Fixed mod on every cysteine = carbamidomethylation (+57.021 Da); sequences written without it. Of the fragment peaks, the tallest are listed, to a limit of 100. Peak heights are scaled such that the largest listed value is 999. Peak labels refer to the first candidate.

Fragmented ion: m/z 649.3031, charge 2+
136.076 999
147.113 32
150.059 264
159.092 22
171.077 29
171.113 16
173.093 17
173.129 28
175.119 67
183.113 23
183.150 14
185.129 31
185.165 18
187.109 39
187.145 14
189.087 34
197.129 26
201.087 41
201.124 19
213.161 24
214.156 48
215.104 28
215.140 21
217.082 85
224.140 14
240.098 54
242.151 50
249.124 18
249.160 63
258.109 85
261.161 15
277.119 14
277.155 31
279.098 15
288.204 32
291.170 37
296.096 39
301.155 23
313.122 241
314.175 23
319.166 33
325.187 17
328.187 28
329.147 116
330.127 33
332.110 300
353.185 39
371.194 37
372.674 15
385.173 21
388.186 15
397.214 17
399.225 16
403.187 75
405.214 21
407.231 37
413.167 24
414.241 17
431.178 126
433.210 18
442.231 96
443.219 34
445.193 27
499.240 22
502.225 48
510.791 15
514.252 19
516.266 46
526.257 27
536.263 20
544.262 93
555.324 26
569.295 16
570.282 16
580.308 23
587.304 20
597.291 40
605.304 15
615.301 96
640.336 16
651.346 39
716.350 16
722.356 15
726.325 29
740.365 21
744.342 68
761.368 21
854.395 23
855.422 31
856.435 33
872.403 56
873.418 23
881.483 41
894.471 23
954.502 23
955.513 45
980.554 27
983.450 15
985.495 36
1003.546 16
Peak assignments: y1 at 150.059, y2 at 313.122, b2 at 217.082, b3 at 332.110, b4 at 431.178, b5 at 544.262, b6 at 615.301, b7 at 744.342, b8 at 872.403, b9 at 985.495, b4-H2O at 413.167, b5-H2O at 526.257, b6-H2O at 597.291, b8-H2O at 854.395, a2 at 189.087, a5 at 516.266, a6 at 587.304, a7 at 716.350, int. AE-CO at 173.093, int. LA at 185.129, int. VL-CO at 185.165, int. DV-CO at 187.109, int. AE at 201.087, int. VL at 213.161, int. QL-CO at 214.156, int. DV at 215.104, int. EQ-H2O at 240.098, int. QL at 242.151, int. LY-CO at 249.160, int. EQ at 258.109, int. LY at 277.155, int. DVL at 328.187, int. AEQ at 329.147, int. EQL-H2O at 353.185, int. EQL at 371.194, int. DVLA at 399.225, int. QLY at 405.214, int. LAEQ at 442.231, immonium Y at 136.076
Rank 1: TDDVLAEQLYM
Confidence: 0.99
Modifications: none | Molecular formula: C56H88N12O21S | Bonds covered: 9 of 10 | Precursor neutral mass: 1296.592 Da

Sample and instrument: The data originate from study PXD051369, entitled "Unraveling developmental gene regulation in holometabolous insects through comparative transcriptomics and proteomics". Organism(s): Bombyx mori. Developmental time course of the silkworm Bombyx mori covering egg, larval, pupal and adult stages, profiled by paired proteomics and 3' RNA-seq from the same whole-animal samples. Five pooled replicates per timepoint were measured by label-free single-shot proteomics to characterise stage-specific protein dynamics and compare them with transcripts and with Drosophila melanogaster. The sample: material: whole animal; time: pupa, day 3 post-pupation; stage: pupa. Peptides were generated by digestion with trypsin. The measurements used Orbitrap Exploris 480 as the mass spectrometer and HCD for fragmentation.